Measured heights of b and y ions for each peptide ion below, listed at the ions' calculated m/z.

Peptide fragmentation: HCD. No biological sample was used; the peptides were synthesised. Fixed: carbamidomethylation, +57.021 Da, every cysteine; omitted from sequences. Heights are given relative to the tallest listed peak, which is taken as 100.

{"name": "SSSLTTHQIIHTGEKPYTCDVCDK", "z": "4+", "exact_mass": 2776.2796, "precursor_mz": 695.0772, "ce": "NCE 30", "moz": [147.1128, 175.0713, 262.1034, 262.1397, 422.1704, 449.1757, 521.2388, 570.5801, 579.2337, 603.3173, 636.2657, 643.2812, 688.6557, 734.3420, 736.3132, 768.0245, 786.8371, 796.2964, 801.7071, 839.4018, 842.4003, 855.3665, 868.4125, 897.3441, 911.9086, 955.4843, 968.4506, 1032.4799, 1060.4073, 1068.5684, 1157.4602, 1178.5656], "abundance": [19, 35, 8, 15, 8, 4, 15, 27, 8, 4, 8, 15, 8, 54, 19, 50, 46, 8, 100, 31, 8, 42, 65, 31, 8, 23, 8, 27, 8, 15, 58, 8], "assignment": ["y1", "b2", "b3", "y2", "y3", "y7^2+", "y4", "y14^3+", "y9^2+", "b11^2+", "y5", "y10^2+", "y17^3+", "y18^3+", "y12^2+", "y19^3+", "y13^2+", "y6", "y20^3+", "y21^3+", "b8", "y14^2+", "y22^3+", "y7", "y15^2+", "b9", "y16^2+", "y17^2+", "y8", "b10", "y9", "b21^2+"]}

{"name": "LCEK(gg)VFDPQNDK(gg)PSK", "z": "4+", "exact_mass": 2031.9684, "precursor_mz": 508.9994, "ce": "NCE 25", "moz": [147.1128, 234.1448, 274.1220, 287.1714, 323.1549, 331.1976, 343.1771, 344.6848, 372.6891, 403.1646, 430.5422, 446.2233, 503.7368, 514.2620, 552.2631, 568.2667, 571.7755, 573.3355, 616.2924, 640.6354, 645.3025, 688.3624, 694.8439, 744.3709, 802.4053, 891.4393, 930.4639, 1006.4662, 1027.5167], "abundance": [4, 3, 14, 2, 6, 31, 2, 2, 10, 3, 3, 3, 12, 100, 2, 3, 18, 10, 3, 9, 34, 7, 5, 12, 15, 3, 1, 6, 5], "assignment": ["y1", "y2", "b2", "y4^2+", "b4^2+", "y3", "y8^3+", "y5^2+", "b5^2+", "b3", "y10^3+", "b6^2+", "b7^2+", "y8^2+", "b8^2+", "b12^3+", "y9^2+", "y4", "b9^2+", "y14^3+", "b4", "y5", "y11^2+", "b5", "y6", "b6", "y7", "b7", "y8"]}

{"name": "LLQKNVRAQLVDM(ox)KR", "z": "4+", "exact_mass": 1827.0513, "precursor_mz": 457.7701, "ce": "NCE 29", "moz": [175.1190, 225.6283, 227.1754, 283.1418, 303.2139, 332.6760, 351.2172, 355.2340, 449.2505, 450.2493, 491.9488, 526.3222, 534.6350, 551.9871, 565.2762, 566.8164, 572.3297, 582.8642, 616.3506, 632.3984, 664.3447, 673.3721, 689.9119, 737.4196], "abundance": [16, 100, 25, 9, 9, 5, 5, 5, 9, 12, 38, 68, 43, 2, 52, 7, 64, 50, 5, 4, 12, 29, 41, 21], "assignment": ["y1", "y3^2+", "b2", "y4^2+", "y2", "y5^2+", "b9^3+", "b3", "y11^3+", "y3", "y12^3+", "b9^2+", "y13^3+", "b14^3+", "y4", "y9^2+", "y14^3+", "b10^2+", "y10^2+", "b11^2+", "y5", "y11^2+", "b12^2+", "y12^2+"]}

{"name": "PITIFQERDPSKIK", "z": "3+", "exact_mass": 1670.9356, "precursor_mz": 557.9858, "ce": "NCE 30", "moz": [147.1128, 211.1441, 260.1969, 312.1918, 550.8066, 572.3766, 624.3408, 680.8828, 706.8802, 731.4066, 763.4223, 787.9487, 1100.5735], "abundance": [12, 23, 8, 8, 5, 23, 12, 12, 4, 100, 2, 23, 1], "assignment": ["y1", "b2", "y2", "b3", "y9^2+", "y5", "y10^2+", "y11^2+", "b12^2+", "y12^2+", "b13^2+", "y13^2+", "b9"]}

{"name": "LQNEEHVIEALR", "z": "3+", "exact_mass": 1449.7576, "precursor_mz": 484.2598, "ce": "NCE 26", "moz": [175.1190, 242.1499, 359.2401, 376.1721, 419.2507, 425.7063, 483.7720, 488.2827, 548.2933, 601.3668, 605.3148, 669.3441, 700.4352, 751.3369, 837.4941, 966.5367], "abundance": [2, 17, 4, 5, 5, 3, 6, 9, 5, 18, 100, 24, 8, 3, 4, 2], "assignment": ["y1", "b2", "y3", "b6^2+", "y7^2+", "b7^2+", "y8^2+", "y4", "y9^2+", "y5", "y10^2+", "y11^2+", "y6", "b6", "y7", "y8"]}

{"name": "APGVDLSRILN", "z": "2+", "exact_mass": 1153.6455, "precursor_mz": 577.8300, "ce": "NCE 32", "moz": [133.0608, 169.0972, 226.1186, 325.1870, 398.7192, 440.2140, 455.2613, 515.3300, 542.3115, 602.3621, 715.4461, 830.4730, 909.5153, 929.5414, 986.5629, 1022.5993, 1083.6157], "abundance": [15, 20, 26, 13, 9, 8, 8, 4, 96, 26, 36, 100, 8, 22, 99, 6, 5], "assignment": ["y1", "b2", "b3", "b4", "b8^2+", "b5", "b9^2+", "y4", "y10^2+", "y5", "y6", "y7", "b9", "y8", "y9", "b10", "y10"]}

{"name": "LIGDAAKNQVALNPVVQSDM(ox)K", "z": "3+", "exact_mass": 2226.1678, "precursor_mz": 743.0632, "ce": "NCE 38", "moz": [147.1128, 227.1754, 284.1969, 294.1482, 399.2238, 409.1751, 456.2509, 460.2313, 470.2609, 496.2072, 505.7851, 541.2980, 624.2657, 723.3342, 783.4359, 822.4026, 911.4945, 919.4553, 1010.5629, 1033.4983, 1081.6000, 1146.5823, 1194.6841, 1217.6195, 1308.7271], "abundance": [17, 87, 12, 100, 13, 17, 19, 14, 17, 57, 3, 39, 41, 71, 14, 14, 42, 74, 12, 10, 17, 4, 4, 4, 4], "assignment": ["y1", "b2", "b3", "y2", "b4", "y3", "b9^2+", "y8^2+", "b5", "y4", "b10^2+", "b6", "y5", "y6", "b8", "y7", "b9", "y8", "b10", "y9", "b11", "y10", "b12", "y11", "b13"]}

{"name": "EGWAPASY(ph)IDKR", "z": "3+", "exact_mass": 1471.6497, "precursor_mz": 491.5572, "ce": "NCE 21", "moz": [303.2139, 431.1969, 466.7155, 515.2419, 550.7604, 643.8001, 672.3109], "abundance": [4, 2, 3, 100, 27, 5, 1], "assignment": ["y2", "y6^2+", "y7^2+", "y8^2+", "y9^2+", "y10^2+", "y11^2+"]}

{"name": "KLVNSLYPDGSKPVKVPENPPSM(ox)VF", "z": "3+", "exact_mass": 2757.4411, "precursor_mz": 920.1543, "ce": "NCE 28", "moz": [166.0863, 242.1863, 265.1547, 341.2547, 412.1901, 455.2976, 542.3297, 596.2748, 655.4138, 693.3276, 728.8788, 749.9169, 807.3705, 813.9643, 818.4771, 863.4985, 864.9531, 912.0249, 970.9930, 976.5462, 1030.5568, 1033.5676, 1052.5247, 1082.0940, 1087.5782, 1132.5343, 1174.1365, 1174.6102, 1247.6542, 1302.7052, 1456.7505], "abundance": [6, 6, 10, 12, 4, 4, 5, 12, 19, 100, 6, 3, 6, 6, 44, 38, 4, 5, 5, 14, 17, 56, 4, 5, 4, 3, 4, 14, 6, 3, 4], "assignment": ["y1", "b2", "y2", "b3", "y3", "b4", "b5", "y5", "b6", "y6", "y13^2+", "b14^2+", "y7", "b15^2+", "b7", "b16^2+", "y16^2+", "b17^2+", "y18^2+", "b18^2+", "b9", "b19^2+", "y19^2+", "b20^2+", "b10", "y10", "b22^2+", "b11", "b23^2+", "b12", "y13"]}